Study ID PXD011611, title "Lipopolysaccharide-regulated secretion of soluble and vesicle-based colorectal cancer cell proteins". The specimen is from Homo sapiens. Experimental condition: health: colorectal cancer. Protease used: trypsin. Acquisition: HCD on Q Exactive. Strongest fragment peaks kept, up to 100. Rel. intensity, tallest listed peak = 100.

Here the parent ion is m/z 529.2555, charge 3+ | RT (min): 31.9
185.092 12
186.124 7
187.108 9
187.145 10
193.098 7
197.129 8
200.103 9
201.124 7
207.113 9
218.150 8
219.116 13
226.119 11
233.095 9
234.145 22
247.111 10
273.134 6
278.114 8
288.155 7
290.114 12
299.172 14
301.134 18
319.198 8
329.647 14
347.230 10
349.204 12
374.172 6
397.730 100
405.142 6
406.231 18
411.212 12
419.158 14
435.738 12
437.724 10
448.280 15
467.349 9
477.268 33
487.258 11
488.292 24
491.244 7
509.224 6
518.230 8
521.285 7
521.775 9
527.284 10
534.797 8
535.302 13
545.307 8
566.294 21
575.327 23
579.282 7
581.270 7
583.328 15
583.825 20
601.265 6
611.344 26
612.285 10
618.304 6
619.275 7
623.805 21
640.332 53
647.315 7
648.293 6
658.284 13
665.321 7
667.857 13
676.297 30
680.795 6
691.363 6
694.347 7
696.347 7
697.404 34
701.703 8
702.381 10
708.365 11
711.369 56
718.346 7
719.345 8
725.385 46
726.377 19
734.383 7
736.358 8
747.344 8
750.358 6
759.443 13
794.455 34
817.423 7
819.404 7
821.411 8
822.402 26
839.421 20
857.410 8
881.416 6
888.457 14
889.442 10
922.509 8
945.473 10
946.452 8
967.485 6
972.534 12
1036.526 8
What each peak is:
201.124 → y2-NH3
218.150 → y2
219.116 → a2
247.111 → b2
319.198 → y3
406.231 → y4
411.212 → y8-H2O^2
419.158 → b4
477.268 → y5
518.230 → b5
601.265 → b6-H2O
619.275 → b6
640.332 → y6
658.284 → b7-H2O
676.297 → b7
694.347 → y7-NH3
711.369 → y7
719.345 → a8
747.344 → b8
821.411 → y8-H2O
822.402 → y8-NH3
839.421 → y8
967.485 → y10
Best candidate: M[+15.9949]VGDVTGAQAYASTAK
Confidence: 99%
PTMs: oxidation on M1 | Formula: C66H108N18O25S | Monoisotopic mass: 1584.7454 Da | Precursor error: -0.4 ppm | Explained intensity: 28% | Bonds covered: 12 of 15 | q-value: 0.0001 | Measured neutral mass: 1584.745 Da | Residues the ladder does not order: M1-V2, G3-D4, A15-K16